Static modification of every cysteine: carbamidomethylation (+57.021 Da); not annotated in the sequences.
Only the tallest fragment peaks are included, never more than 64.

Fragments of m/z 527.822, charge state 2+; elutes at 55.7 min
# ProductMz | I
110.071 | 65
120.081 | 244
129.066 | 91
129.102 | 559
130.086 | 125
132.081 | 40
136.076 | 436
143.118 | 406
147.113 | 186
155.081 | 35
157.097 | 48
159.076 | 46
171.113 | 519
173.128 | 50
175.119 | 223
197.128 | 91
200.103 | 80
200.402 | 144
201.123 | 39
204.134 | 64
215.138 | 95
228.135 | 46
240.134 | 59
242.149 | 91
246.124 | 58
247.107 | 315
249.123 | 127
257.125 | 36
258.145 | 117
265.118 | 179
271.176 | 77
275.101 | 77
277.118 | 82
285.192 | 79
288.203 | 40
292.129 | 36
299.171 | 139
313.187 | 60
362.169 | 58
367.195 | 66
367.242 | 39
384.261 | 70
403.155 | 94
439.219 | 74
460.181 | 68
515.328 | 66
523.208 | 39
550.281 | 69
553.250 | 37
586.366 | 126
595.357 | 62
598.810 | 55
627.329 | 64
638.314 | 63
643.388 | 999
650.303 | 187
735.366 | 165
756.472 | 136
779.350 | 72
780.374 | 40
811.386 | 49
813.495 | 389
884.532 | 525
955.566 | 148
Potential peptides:
  VAAGIGAQVLR | 0.99
Calculated monoisotopic mass: 1053.6295 Da; Intensity explained: 47%; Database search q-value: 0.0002; Taxon: Tenebrio molitor; Neutral mass: 1053.629 Da
Peak identities: 643.39 [y6]; 884.53 [y9]; 171.11 [b2]; 143.12 [a2]; 813.50 [y8]; 175.12 [y1]; 955.57 [y10]; 299.17 [b4]; 756.47 [y7]; 586.37 [y5]; 129.07 [int(AG)]; 242.15 [b3]; 200.10 [int(AQ)]; 271.18 [y2-NH3]; 515.33 [y4]; 313.19 [int(AAGI)]; 228.14 [int(QV)]; 288.20 [y2]; 257.13 [int(GAQ)]

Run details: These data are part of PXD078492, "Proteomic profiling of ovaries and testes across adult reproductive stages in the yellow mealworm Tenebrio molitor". The sample analysed here came from Tenebrio molitor. The sample: material: ovary; time: 1 days post-eclosion. Cleavage enzyme: trypsin. Instrument used: Q Exactive HF. Fragmentation used: HCD.